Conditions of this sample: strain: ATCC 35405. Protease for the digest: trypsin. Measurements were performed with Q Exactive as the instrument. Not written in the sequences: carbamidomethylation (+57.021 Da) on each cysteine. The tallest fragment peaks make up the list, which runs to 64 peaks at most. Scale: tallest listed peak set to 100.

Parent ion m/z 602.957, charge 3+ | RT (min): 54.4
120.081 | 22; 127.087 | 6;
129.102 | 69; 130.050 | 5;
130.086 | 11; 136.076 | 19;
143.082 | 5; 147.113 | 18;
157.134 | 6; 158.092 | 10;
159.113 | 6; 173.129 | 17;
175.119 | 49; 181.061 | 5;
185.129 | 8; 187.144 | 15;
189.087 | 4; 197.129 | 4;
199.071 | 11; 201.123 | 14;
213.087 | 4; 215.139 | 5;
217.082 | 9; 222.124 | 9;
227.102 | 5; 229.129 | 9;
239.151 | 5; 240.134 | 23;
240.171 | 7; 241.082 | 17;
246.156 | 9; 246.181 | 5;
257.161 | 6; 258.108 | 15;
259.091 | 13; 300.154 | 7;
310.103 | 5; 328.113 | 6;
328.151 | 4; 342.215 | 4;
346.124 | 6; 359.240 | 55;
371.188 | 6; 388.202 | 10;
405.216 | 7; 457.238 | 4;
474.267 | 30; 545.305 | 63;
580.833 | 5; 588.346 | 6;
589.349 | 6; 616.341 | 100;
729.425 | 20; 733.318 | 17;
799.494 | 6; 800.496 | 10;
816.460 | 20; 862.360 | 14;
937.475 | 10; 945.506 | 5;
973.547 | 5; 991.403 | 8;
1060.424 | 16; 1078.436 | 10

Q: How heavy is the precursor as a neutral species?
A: Mass (neutral) 1805.849 Da, computed as (m/z − 1.00728) × 3.

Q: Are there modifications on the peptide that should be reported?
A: No modifications to list.

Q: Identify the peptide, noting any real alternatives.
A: KQMSEEEESLAADLAR [99%]

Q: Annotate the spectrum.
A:
175.119	y1 +R
246.156	y2 +A
359.240	y3 +L
474.267	y4 +D
545.305	y5 +A
616.341	y6 +A
729.425	y7 +L
816.460	y8 +S
945.506	y9 +E
257.161	b2 +KQ
388.202	b3 +M
733.318	b6 +SEE
862.360	b7 +E
991.403	b8 +E
1078.436	b9 +S
158.092	y1-NH3
229.129	y2-NH3
342.215	y3-NH3
457.238	y4-NH3
239.151	b2-H2O
240.134	b2-NH3
120.081	b2-H2O²⁺
1060.424	b9-H2O
143.082	int AA
157.134	int LA-CO
173.129	int SL-CO
185.129	int LA
189.087	int SE-CO
199.071	int SE-H2O
201.123	int SL
217.082	int SE
241.082	int EE-H2O
258.108	int AAD
259.091	int EE
300.154	int ADL
328.113	int SEE-H2O
346.124	int SEE

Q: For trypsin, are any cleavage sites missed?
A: Cleavage did not occur after K1; the total is 1.

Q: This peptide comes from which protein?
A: Oligoendopeptidase F, putative (TDE_2001, Q73L64), residues 145 to 160.

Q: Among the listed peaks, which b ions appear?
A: b2, b3, b6, b7, b8 and b9.

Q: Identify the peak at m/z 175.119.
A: Peak at m/z 175.119, assigned y1: the last residue (R), charge 1+.